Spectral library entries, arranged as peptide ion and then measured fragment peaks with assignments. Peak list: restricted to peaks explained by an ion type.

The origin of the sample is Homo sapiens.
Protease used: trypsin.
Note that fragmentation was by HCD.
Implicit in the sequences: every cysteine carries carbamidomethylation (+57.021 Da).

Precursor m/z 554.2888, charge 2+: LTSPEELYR
- 175.119 (44) (y1)
- 185.092 (17) (int. SP)
- 187.144 (41) (a2)
- 197.129 (46) (b2-H2O)
- 215.139 (43) (b2)
- 284.161 (15) (b3-H2O)
- 338.181 (15) (y2)
- 403.706 (80) (y6++)
- 438.216 (31) (y7-H2O++)
- 447.222 (20) (y7++)
- 580.310 (44) (y4)
- 709.349 (42) (y5)
- 806.404 (77) (y6)
- 893.438 (100) (y7)
- 994.482 (58) (y8)
Confidence: very high

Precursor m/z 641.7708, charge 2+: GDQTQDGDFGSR
- 101.072 (47) (Imm-Q)
- 145.061 (10) (a2)
- 173.056 (27) (b2)
- 175.119 (29) (y1)
- 202.119 (6) (int. QT-CO)
- 212.103 (8) (int. QT-H2O)
- 230.114 (11) (int. QT)
- 244.093 (9) (int. DQ)
- 262.151 (11) (y2)
- 301.115 (35) (b3)
- 319.173 (21) (y3)
- 384.152 (19) (b4-H2O)
- 402.163 (20) (b4)
- 466.242 (49) (y4)
- 546.740 (15) (y10-H2O++)
- 632.765 (12) (p-H2O++)
- 638.290 (70) (y6)
- 735.311 (8) (y7-H2O)
- 753.318 (100) (y7)
- 863.363 (8) (y8-H2O)
- 864.348 (17) (y8-NH3)
- 881.377 (64) (y8)
- 982.424 (75) (y9)
- 1093.456 (10) (y10-NH3)
Confidence: very high

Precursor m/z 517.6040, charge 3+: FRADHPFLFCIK
- 101.108 (7) (Imm-K)
- 110.072 (12) (Imm-H)
- 120.081 (16) (Imm-F)
- 129.103 (100) (y1-H2O)
- 130.087 (17) (y1-NH3)
- 133.044 (8) (Imm-C(cam))
- 147.113 (17) (y1)
- 260.198 (6) (y2)
- 314.154 (11) (b5++)
- 420.229 (12) (y3)
- 421.192 (7) (int. LFC)
- 436.216 (15) (b7++)
- 462.756 (37) (y7++)
- 490.242 (46) (b4)
- 492.758 (21) (b8++)
- 566.292 (7) (b9++)
- 567.297 (21) (y4)
- 610.278 (7) (b5-NH3)
- 627.301 (68) (b5)
- 680.381 (31) (y5)
- 827.449 (32) (y6)
- 924.508 (9) (y7)
Confidence: very high